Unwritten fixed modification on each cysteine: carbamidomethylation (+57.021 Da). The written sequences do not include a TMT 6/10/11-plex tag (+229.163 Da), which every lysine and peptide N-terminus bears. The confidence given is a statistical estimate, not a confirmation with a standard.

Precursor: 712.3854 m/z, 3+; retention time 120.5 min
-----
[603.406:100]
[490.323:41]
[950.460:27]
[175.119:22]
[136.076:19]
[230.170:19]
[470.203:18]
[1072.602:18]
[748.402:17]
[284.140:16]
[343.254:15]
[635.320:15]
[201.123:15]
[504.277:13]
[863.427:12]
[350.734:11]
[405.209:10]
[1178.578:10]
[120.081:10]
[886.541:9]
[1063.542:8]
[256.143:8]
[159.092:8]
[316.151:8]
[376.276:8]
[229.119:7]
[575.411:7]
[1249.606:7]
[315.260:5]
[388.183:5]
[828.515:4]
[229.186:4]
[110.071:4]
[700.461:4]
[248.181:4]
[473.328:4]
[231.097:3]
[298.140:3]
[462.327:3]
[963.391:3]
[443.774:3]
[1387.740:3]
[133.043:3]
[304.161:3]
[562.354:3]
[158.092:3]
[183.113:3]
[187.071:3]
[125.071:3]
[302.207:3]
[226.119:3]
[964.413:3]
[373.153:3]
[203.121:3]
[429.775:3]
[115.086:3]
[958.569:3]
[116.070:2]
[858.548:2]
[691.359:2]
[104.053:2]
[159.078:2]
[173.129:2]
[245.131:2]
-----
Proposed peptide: IFLPWADLSDLMVTER
Probability: 0.99
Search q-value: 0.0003
Source protein: SERPINA10 protein (SERPINA10, A5PJ69)
Taxon: Bos taurus
Stretches of unproven order: none
Annotation: [(104.053, "Imm-M"), (120.081, "Imm-F"), (158.092, "y1-NH3"), (159.078, "internal AD-CO"), (159.092, "Imm-W"), (173.129, "internal LS-CO"), (175.119, "y1"), (183.113, "internal LS-H2O"), (187.071, "internal AD"), (201.123, "internal LS"), (229.119, "internal DL"), (230.170, "whole tag"), (231.097, "internal TE"), (245.131, "internal LM"), (256.143, "internal PW-CO"), (284.140, "internal PW"), (298.140, "internal DLS-H2O"), (304.161, "y2"), (315.260, "a1"), (316.151, "internal DLS"), (343.254, "b1"), (373.153, "internal WAD"), (388.183, "y3-NH3"), (405.209, "y3"), (462.327, "a2"), (470.203, "internal PWAD"), (490.323, "b2"), (504.277, "y4"), (575.411, "a3"), (603.406, "b3"), (635.320, "y5"), (700.461, "b4"), (748.402, "y6"), (858.548, "a5"), (863.427, "y7"), (886.541, "b5"), (950.460, "y8"), (1063.542, "y9"), (1072.602, "b7"), (1178.578, "y10"), (1249.606, "y11"), (1387.740, "b10")]

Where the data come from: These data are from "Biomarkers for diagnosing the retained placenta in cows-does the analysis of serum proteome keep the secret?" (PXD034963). The sample derives from Bos taurus. Recorded for this sample: material: serum; time: 12-24 h after calving; mixed groups: retained placenta and physiologic puerperium samples plus pooled internal standard. Enzyme: trypsin. Spectra were acquired on Q Exactive.